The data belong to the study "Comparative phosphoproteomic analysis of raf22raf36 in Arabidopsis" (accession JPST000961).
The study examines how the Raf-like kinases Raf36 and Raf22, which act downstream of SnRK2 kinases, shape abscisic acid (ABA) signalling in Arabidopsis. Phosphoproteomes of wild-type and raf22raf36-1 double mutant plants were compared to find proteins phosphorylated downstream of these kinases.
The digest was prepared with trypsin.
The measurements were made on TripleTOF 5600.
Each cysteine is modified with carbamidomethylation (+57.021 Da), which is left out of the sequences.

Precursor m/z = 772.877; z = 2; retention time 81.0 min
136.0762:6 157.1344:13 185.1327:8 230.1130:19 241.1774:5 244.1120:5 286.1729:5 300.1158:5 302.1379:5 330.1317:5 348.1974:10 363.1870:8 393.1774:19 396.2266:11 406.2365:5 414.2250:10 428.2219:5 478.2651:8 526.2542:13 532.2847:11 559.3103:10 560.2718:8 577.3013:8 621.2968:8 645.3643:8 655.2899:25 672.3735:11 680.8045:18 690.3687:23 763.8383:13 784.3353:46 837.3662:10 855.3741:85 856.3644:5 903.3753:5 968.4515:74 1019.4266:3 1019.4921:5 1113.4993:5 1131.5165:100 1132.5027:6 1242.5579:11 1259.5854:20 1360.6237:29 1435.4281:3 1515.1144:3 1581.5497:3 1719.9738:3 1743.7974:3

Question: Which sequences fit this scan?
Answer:
1. AITQYLAEEYSEK: very high

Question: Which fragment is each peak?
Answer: y3 at 363.1870, y4 at 526.2542, y5 at 655.2899, y6 at 784.3353, y7 at 855.3741, y8 at 968.4515, y9 at 1131.5165, y10 at 1259.5854, y11 at 1360.6237, y11++ at 680.8045, b3 at 286.1729, b5 at 577.3013, b6 at 690.3687, b9 at 1019.4921, y7-H2O at 837.3662, y9-H2O at 1113.4993, y10-NH3 at 1242.5579, y10-H2O++ at 621.2968, b4-H2O at 396.2266, b5-NH3 at 560.2718, b6-H2O at 672.3735, a2 at 157.1344, int. TQ at 230.1130, int. TQY at 393.1774, Y immonium at 136.0762

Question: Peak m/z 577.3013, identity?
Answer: The signal at m/z 577.3013 is annotated b5: the first 5 residues (AITQY), charge 1+.

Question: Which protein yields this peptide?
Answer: Glutathione S-transferase F8, chloroplastic (GSTF8, Q96266), residues 118 to 130 (not unique: other genes encoding it, 4).

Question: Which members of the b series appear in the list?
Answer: b3, b5, b6 and b9.